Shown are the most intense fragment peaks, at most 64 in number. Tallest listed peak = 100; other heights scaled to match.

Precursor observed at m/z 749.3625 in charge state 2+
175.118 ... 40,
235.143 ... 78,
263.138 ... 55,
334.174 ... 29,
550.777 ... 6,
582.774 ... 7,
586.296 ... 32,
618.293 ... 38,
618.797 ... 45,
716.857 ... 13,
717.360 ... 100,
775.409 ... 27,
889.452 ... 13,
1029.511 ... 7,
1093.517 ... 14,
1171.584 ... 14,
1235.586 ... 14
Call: YVAAGM(ox)NPM(ox)DLKR - firm
Modified residues: oxidation on M6 and oxidation on M9; Precursor mass error: -0.7 ppm; Intensity explained: 98%; Bonds covered: 6 of 12; Neutral mass: 1496.710 Da; Residues whose order the peaks leave open: Y1-V2, G5-M6, P8-K12
Peak annotations:
  717.360 precursor-CH4SO++
  235.143 a2+
  263.138 b2+
  618.797 y11++ iso1
  175.118 y1+
  618.293 y11++
  586.296 y11-CH4SO++
  334.174 b3+
  775.409 y6+
  1235.586 y11+
  1093.517 y9+
  1171.584 y11-CH4SO+
  889.452 y7+
  582.774 y10++
  1029.511 y9-CH4SO+
  550.777 y10-CH4SO++

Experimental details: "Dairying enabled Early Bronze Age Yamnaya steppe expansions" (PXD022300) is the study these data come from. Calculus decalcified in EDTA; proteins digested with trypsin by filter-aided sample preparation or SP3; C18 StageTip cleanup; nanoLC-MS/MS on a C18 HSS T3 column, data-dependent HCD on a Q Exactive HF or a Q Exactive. Sample details: organism: Homo sapiens; material: dental calculus (ancient). Proteins were subjected to digestion with trypsin. Source instrument: Q Exactive HF.